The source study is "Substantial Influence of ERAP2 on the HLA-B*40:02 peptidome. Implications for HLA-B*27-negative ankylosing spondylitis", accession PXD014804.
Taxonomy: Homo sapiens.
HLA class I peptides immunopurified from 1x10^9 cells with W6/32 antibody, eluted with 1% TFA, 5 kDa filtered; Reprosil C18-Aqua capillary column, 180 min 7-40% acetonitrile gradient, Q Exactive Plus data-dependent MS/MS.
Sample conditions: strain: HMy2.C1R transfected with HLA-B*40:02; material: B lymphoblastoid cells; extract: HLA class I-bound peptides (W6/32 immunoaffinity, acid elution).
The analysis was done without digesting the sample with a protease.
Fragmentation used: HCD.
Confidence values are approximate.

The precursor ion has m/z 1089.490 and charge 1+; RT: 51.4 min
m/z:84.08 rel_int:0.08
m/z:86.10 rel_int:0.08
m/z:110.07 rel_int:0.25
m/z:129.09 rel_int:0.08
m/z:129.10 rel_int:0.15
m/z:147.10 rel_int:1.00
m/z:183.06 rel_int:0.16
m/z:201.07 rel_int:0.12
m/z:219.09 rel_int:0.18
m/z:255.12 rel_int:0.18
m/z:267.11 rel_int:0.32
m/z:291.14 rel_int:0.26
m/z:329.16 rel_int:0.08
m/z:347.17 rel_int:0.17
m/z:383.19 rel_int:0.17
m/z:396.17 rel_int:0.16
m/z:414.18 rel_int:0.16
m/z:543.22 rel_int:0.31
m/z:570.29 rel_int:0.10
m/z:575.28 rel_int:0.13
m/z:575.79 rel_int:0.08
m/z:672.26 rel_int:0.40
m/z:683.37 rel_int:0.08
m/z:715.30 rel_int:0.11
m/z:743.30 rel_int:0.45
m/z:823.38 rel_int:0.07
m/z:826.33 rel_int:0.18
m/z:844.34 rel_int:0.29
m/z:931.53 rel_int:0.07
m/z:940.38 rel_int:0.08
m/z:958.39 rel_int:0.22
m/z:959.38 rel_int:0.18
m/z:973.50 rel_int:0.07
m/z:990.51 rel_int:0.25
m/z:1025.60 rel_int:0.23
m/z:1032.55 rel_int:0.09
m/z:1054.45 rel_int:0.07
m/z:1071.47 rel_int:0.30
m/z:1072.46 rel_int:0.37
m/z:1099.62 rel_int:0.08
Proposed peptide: HEFEEATNL
Estimated confidence: 99%
PTMs: none | Calculated mass: 1088.4775 Da | Intensity explained: 46% | Backbone bonds with an ion: 7 of 8 | Order taken from the database: H1-E2
Assigned peaks: 86.10 (imm L/I) | 110.07 (imm H) | 267.11 (b2) | 414.18 (b3) | 543.22 (b4) | 672.26 (b5) | 715.30 (a6) | 743.30 (b6) | 823.38 (y7) | 826.33 (b7-H2O) | 844.34 (b7) | 940.38 (b8-H2O) | 958.39 (b8) | 1071.47 (prec-H2O) | 1072.46 (prec-NH3)